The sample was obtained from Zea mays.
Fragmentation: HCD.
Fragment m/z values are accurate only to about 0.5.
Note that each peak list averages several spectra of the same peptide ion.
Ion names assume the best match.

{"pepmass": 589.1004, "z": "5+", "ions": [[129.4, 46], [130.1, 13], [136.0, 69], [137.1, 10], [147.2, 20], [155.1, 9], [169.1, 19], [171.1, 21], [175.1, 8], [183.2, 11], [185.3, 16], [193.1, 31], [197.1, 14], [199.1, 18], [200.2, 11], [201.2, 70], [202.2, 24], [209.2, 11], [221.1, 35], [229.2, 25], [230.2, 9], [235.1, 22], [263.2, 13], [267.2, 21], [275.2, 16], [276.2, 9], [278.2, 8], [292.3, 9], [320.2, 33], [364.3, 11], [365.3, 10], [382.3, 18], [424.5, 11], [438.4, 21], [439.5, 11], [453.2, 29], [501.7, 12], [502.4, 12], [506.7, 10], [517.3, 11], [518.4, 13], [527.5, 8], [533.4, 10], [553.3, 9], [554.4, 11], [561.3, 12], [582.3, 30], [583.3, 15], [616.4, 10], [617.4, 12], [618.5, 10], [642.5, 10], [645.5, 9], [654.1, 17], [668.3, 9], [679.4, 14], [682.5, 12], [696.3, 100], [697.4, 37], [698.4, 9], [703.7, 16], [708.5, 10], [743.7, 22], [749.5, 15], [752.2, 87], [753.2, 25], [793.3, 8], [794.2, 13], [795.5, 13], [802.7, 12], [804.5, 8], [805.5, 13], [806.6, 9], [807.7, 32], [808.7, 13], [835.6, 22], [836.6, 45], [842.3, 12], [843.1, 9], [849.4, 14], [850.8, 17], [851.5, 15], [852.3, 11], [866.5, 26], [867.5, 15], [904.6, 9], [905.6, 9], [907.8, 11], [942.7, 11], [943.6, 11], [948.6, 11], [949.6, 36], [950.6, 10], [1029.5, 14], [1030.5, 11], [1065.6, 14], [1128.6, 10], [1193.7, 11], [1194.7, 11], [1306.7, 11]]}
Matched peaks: 130.1 y1-NH3, 147.2 y1, 267.2 b2, 275.2 y2, 382.3 b3, 438.4 y3, 453.2 b4, 553.3 y4, 582.3 b5, 583.3 b5 13C, 654.1 y10 2+, 679.4 b6-NH3, 682.5 y5, 696.3 b6, 697.4 b6 13C, 752.2 y12 2+, 795.5 y6, 802.7 y13 2+, 849.4 b8-NH3, 866.5 b8, 867.5 b8 13C, 907.8 y15 2+, 942.7 y7, 1029.5 b9, 1030.5 b9 13C, 1128.6 b10, 1193.7 y9, 1306.7 y10
Top candidate: HEDAENIGYVIPTPVINHFIEDYKK (high, 99%)
Chemical formula: C135H201N33O41
Intensity explained: 34%
Backbone bonds with an ion: 19 of 24
Stretches of unproven order: H1-E2, I7-G8, I11-P12, P14-V15, N17-H18